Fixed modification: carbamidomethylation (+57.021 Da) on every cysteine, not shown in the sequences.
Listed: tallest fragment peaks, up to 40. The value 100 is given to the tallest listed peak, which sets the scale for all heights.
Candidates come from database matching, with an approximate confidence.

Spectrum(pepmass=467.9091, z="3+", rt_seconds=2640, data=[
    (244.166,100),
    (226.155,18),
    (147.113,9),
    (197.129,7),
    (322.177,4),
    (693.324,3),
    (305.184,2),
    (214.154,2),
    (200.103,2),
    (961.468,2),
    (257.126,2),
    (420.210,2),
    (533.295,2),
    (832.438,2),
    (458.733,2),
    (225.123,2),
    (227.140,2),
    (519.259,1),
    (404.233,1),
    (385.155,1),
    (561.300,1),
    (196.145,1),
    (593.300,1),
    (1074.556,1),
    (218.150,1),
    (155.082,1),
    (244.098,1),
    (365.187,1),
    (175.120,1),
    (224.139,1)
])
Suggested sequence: AGAQIEANKDWAK, good
Calculated monoisotopic mass: 1400.7048 Da; Cleavages seen: 8 of 12; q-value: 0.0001; Neutral mass: 1400.705 Da; Order taken from the database: A1-A3, A7-K9
Explained peaks: y_1 = 147.11, b_3 = 200.10, y_8 = 961.47, y_7 = 832.44, y_4 = 519.26, y_3 = 404.23, y_10-NH3²⁺ = 593.30, y_9 = 1074.56, y_2 = 218.15
Likely also present: QLCLDGTK (2+, m/z 467.74): y_3 = 305.18, y_4 = 420.21, y_5 = 533.30, y_6 = 693.32

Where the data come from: Sample: Bombyx mori. Conditions of this sample: material: whole animal; time: egg, freshly laid (white); stage: egg. Proteolysis: trypsin. The instrument in this experiment was Orbitrap Exploris 480; ions were fragmented by HCD.